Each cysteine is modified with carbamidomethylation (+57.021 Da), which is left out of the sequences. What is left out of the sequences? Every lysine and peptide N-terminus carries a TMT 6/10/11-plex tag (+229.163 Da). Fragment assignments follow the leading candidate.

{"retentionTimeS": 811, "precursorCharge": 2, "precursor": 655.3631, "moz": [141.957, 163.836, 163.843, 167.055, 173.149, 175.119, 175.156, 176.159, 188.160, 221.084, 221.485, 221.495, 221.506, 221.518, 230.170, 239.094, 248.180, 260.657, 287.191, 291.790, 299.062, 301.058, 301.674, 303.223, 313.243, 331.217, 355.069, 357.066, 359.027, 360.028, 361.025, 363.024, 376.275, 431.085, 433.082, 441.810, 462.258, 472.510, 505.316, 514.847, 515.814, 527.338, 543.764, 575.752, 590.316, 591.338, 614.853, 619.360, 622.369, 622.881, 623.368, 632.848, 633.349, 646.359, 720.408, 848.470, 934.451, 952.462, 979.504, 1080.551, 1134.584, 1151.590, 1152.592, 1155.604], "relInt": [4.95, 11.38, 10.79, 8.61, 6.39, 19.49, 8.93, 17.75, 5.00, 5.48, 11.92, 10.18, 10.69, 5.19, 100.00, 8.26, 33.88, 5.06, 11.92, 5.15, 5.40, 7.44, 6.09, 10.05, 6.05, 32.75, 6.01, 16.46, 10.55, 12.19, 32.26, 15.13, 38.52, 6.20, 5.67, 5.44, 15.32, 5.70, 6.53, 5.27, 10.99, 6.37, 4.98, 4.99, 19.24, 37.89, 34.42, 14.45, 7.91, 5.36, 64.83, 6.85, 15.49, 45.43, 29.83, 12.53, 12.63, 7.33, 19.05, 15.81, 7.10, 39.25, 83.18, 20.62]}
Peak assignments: 376.28: y1 | 505.32: y2 | 619.36: y3 | 720.41: y4 | 848.47: y5 | 979.50: y6 | 331.22: b1 | 462.26: b2 | 590.32: b3 | 934.45: b6 | 303.22: a1 | 646.36: precursor-H2O++ | 230.17: cleaved tag
Likeliest peptide: TMQTNEK 0.99
Modifications: only the fixed ones
Elemental formula: C49[13C]8H98N12[15N]2O18S
Calculated monoisotopic mass: 1308.7113 Da
Error: +0.2 ppm
Explained intensity: 33%
Bonds covered: 6 of 6
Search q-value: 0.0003
From protein: histidine kinase (E8L03_18390, A0ABX6NKW9)
Residues: 359-365
Measured neutral mass: 1308.712 Da
Order not fixed by the main ion series: none

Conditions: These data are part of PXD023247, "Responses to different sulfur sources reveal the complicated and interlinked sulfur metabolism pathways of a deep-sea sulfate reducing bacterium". Sample: Oceanidesulfovibrio marinus. Proteins were subjected to digestion with trypsin. Spectra were recorded on Q Exactive Plus using HCD fragmentation.